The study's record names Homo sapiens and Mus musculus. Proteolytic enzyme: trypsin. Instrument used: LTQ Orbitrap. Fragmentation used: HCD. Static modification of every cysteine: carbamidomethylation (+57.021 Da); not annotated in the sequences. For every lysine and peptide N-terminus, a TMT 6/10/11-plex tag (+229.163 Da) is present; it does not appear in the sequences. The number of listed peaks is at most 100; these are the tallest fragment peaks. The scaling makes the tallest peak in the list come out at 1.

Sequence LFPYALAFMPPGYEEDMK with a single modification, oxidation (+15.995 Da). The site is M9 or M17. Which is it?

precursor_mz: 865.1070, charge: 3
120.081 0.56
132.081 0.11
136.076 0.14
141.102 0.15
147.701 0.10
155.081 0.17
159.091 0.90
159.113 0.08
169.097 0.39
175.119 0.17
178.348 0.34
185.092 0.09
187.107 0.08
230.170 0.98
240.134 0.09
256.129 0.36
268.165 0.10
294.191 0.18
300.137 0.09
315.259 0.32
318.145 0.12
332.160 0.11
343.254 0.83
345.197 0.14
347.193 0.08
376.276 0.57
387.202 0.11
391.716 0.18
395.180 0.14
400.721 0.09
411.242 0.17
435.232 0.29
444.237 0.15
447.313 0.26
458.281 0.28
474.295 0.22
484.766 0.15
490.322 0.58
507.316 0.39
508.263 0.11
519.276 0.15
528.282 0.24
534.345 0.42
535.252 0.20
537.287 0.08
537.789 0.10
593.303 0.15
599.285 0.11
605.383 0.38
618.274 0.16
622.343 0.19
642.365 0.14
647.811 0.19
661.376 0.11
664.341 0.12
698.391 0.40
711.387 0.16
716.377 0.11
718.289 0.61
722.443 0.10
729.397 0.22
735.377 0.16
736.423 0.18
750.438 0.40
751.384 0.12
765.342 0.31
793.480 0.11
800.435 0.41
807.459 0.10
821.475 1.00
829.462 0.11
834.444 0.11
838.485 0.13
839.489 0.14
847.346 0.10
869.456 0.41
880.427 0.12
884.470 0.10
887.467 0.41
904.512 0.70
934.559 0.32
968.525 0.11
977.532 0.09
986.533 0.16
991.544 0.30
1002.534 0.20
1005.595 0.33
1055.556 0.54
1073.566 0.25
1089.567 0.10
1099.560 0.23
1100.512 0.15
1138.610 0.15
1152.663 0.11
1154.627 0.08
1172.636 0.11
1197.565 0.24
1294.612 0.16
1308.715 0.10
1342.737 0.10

The site that agrees with y_2 at 507.316, y_3 at 622.343 and y_8 at 1197.565 is M9 and not M17. The residue carrying it is M9: LFPYALAFM(ox)PPGYEEDMK.

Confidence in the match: 0.99
Peaks accounted for:
821.48 → b_5
230.17 → whole tag
343.25 → b_1
490.32 → b_2
376.28 → y_1
120.08 → imm. F
750.44 → b_4
507.32 → y_2
1005.60 → b_7
934.56 → b_6
315.26 → a_1
1197.57 → y_8
622.34 → y_3
647.81 → y_9²⁺
1294.61 → y_9
1100.51 → y_7
136.08 → imm. Y
880.43 → y_5
318.15 → internal PGY
751.38 → y_4
793.48 → a_5
599.29 → y_8²⁺
332.16 → internal PYA
1152.66 → b_8
722.44 → a_4